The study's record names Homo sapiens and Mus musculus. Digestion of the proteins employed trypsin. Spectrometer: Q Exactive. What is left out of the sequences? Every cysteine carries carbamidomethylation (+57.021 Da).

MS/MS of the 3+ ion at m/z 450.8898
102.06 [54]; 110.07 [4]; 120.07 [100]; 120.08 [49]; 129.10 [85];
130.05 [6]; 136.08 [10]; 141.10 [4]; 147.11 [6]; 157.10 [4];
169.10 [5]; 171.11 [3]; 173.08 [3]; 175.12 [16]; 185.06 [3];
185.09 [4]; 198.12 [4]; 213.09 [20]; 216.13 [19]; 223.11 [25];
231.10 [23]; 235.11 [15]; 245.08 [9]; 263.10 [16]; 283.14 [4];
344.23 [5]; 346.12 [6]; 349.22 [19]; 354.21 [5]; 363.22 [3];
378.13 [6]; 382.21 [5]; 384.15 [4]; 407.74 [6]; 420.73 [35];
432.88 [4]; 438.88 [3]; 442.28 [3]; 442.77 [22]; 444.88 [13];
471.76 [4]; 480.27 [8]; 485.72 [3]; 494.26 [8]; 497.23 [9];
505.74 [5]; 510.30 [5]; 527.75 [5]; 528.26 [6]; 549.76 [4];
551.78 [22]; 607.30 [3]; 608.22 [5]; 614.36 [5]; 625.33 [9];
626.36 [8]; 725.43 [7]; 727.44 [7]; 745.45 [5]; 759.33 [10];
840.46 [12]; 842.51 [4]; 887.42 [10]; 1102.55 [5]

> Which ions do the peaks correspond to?
102.06  y1-H2O
120.07  y1
120.08  imm(F)
129.10  GV-CO internal
141.10  PA-CO internal
157.10  GV internal
169.10  PA internal
198.12  b2-H2O
216.13  b2
231.10  y2-H2O
235.11  DF-CO internal
245.08  DE internal
263.10  DF internal
283.14  PAGG internal
344.23  b3
346.12  y3-H2O
354.21  b8-H2O++
363.22  b8++
378.13  DFD internal
382.21  PAGGV internal
420.73  b9++
444.88  precursor-H2O+++
494.26  b10++
497.23  PAGGVD internal
551.78  b11++
607.30  b12-H2O++
608.22  y5-H2O
626.36  b7
725.43  b8
840.46  b9
1102.55  b11

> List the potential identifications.
1) SKKPAGGVDFDET - firm, 99%

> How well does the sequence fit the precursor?
The error is +0.9 ppm, given a calculated m/z of 450.8894.

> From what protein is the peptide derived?
Protein PAXX (PAXX, Q9BUH6, Homo sapiens), residues 192 to 204.

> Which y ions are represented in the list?
y1.